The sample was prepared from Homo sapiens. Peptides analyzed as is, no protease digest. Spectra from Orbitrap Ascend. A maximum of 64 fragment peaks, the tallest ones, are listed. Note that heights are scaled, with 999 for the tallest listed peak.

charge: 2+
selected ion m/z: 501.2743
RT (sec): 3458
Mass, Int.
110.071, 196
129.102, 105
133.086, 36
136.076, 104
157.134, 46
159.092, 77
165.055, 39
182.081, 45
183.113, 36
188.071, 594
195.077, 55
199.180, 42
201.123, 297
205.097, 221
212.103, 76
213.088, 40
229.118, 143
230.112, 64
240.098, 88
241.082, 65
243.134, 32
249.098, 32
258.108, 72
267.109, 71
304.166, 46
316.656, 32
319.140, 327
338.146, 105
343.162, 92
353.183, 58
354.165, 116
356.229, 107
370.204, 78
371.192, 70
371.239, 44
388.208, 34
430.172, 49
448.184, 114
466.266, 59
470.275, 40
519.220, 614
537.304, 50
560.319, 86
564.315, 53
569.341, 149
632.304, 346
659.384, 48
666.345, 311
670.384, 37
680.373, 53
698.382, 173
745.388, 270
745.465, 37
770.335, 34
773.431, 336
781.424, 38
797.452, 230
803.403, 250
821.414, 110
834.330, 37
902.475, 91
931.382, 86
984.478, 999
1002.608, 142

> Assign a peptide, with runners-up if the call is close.
VENVKGAVW, probability 0.99

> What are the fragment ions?
| m/z | ion |
|---|---|
| 159.09 | imm. W |
| 201.12 | a2+ |
| 205.10 | y1+ |
| 229.12 | b2+ |
| 304.17 | y2+ |
| 343.16 | b3+ |
| 356.23 | int VKGA |
| 560.32 | y5+ |
| 659.38 | y6+ |
| 670.38 | a7+ |
| 680.37 | b7-H2O+ |
| 698.38 | b7+ |
| 773.43 | y7+ |
| 797.45 | b8+ |
| 902.48 | y8+ |
Further peaks fit a co-eluting peptide: QELLAEHY (2+), giving y1+ 182.08, b2+ 258.11, y2+ 319.14, b3+ 371.19, y3+ 448.18, y4+ 519.22, y5+ 632.30, y6+ 745.39, b7+ 821.41